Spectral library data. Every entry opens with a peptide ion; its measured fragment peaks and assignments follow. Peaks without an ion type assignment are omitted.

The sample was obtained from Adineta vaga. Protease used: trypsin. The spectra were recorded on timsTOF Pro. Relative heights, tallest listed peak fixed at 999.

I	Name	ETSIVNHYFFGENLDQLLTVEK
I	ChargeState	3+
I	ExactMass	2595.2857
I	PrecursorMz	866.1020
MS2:
* 375.22;150 <y3>
* 413.20;246 <b4-H2O>
* 476.27;659 <y4>
* 512.28;129 <b5-H2O>
* 586.83;120 <y10++>
* 589.36;470 <y5>
* 702.44;268 <y6>
* 753.39;107 <y13++>
* 769.85;220 <b13++>
* 826.39;174 <b14++>
* 826.89;216 <b14++ isotope>
* 830.50;446 <y7>
* 860.42;105 <precursor-NH3+++>
* 875.38;115 <b15-NH3++>
* 926.44;148 <b8-H2O>
* 945.53;999 <y8>
* 1058.62;187 <y9>
* 1073.50;273 <b9-H2O>
* 1083.54;166 <y18++>
* 1172.67;106 <y10>
* 1183.60;217 <y20++>
* 1220.58;129 <b10-H2O>
Confidence: 99%

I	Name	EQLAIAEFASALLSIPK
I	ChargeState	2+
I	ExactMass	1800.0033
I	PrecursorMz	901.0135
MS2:
* 240.10;138 <b2-H2O>
* 244.17;146 <y2>
* 258.11;320 <b2>
* 353.18;647 <b3-H2O>
* 357.25;83 <y3>
* 371.19;561 <b3>
* 424.22;502 <b4-H2O>
* 442.23;999 <b4>
* 444.28;249 <y4>
* 527.32;216 <a5>
* 537.30;261 <b5-H2O>
* 555.31;324 <b5>
* 557.37;181 <y5>
* 598.36;83 <a6>
* 608.34;133 <b6-H2O>
* 626.35;173 <b6>
* 670.45;181 <y6>
* 737.38;136 <b7-H2O>
* 741.49;273 <y7>
* 755.39;179 <b7>
* 828.51;277 <y8>
* 973.50;104 <b9>
* 1046.63;354 <y10>
* 1175.67;461 <y11>
* 1246.70;671 <y12>
* 1359.79;270 <y13>
Confidence: 99%

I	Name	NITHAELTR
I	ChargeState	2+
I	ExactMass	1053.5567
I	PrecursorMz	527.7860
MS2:
* 329.18;66 <b3>
* 363.70;167 <y6++>
* 389.25;97 <y3>
* 414.23;187 <y7++>
* 439.19;98 <int. THAE>
* 500.29;65 <y4-H2O>
* 518.29;274 <y4>
* 519.28;130 <precursor-NH3++>
* 571.32;82 <y5-H2O>
* 589.33;910 <y5>
* 666.32;75 <b6>
* 709.37;69 <y6-NH3>
* 726.39;699 <y6>
* 809.42;58 <y7-H2O>
* 827.44;999 <y7>
Confidence: 99%

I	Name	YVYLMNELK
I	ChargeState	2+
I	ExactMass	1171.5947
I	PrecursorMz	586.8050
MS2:
* 235.15;168 <a2>
* 236.15;56 <a2 isotope>
* 263.14;135 <b2>
* 357.18;69 <int. NEL>
* 375.13;148 <int. MNE>
* 389.24;95 <y3>
* 486.26;61 <y4-NH3>
* 488.22;155 <int. LMNE>
* 503.28;257 <y4>
* 634.32;493 <y5>
* 747.41;601 <y6>
* 910.47;999 <y7>
* 1009.55;155 <y8>
Confidence: 99%